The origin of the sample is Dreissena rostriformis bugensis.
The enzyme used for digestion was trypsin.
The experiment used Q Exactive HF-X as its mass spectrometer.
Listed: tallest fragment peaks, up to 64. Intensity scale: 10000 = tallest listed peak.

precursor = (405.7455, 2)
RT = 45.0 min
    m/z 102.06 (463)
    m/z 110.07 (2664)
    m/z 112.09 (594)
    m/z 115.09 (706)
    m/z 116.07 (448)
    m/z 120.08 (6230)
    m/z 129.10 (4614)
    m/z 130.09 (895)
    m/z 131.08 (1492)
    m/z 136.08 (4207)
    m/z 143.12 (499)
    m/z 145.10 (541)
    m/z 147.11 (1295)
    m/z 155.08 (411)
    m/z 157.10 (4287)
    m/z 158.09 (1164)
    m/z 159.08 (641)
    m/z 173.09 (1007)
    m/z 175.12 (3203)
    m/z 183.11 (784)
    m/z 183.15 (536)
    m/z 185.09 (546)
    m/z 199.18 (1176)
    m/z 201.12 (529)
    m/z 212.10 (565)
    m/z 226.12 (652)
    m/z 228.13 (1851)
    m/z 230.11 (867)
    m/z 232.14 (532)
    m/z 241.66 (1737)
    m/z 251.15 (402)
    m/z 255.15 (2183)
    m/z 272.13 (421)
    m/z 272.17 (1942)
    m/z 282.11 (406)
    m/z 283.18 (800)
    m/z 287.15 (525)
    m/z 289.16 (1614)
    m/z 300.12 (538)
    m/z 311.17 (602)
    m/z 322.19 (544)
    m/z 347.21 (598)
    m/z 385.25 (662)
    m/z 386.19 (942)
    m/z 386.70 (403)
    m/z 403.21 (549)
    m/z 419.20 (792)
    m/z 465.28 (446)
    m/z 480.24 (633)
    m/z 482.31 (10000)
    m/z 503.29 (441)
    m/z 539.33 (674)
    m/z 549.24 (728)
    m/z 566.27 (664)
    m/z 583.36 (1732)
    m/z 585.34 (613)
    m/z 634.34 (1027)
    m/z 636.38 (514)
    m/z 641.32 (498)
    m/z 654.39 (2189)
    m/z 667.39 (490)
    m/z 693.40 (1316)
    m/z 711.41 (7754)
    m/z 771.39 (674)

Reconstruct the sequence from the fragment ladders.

The precursor at m/z 405.7455 with charge 2+ has a neutral mass of 809.476 Da.

y-ion ladder, read starting at the C-terminus, from H2O plus a proton (19.018):
y1 175.12: +156.10 = R
y2 272.17: +97.05 = P
y3 385.25: +113.08 = L/I
y4 482.31: +97.06 = P
y5 583.36: +101.05 = T
y6 654.39: +71.03 = A
y7 711.41: +57.02 = G
Last y ion to whole peptide (MH+): 99.07 = V

We read the b series from the N-terminus, starting from a proton (1.007):
b? 157.10: +156.09 = maybe R, or G + V; order not shown
b? 228.13: +71.03 = A
b? 636.38: +408.25 = a gap of unknown composition
From the last b ion up to MH+ less water: 156.09 = R

Calculated mass 809.476 Da; matched peptide VGATPLPR. The ladders do not distinguish L from I.

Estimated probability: 99%
Peak labels: [(112.09, "imm(R-NH3)"), (129.10, "a2"), (145.10, "AT-CO internal"), (155.08, "AT-H2O internal"), (157.10, "b2"), (158.09, "y1-NH3"), (173.09, "AT internal"), (175.12, "y1"), (212.10, "GAT-H2O internal"), (228.13, "b3"), (230.11, "GAT internal"), (241.66, "y4^2"), (255.15, "y2-NH3"), (272.17, "y2"), (283.18, "y5-H2O^2"), (311.17, "b4-H2O"), (347.21, "y7-H2O^2"), (385.25, "y3"), (465.28, "y4-NH3"), (482.31, "y4"), (583.36, "y5"), (636.38, "b7"), (654.39, "y6"), (693.40, "y7-H2O"), (711.41, "y7")]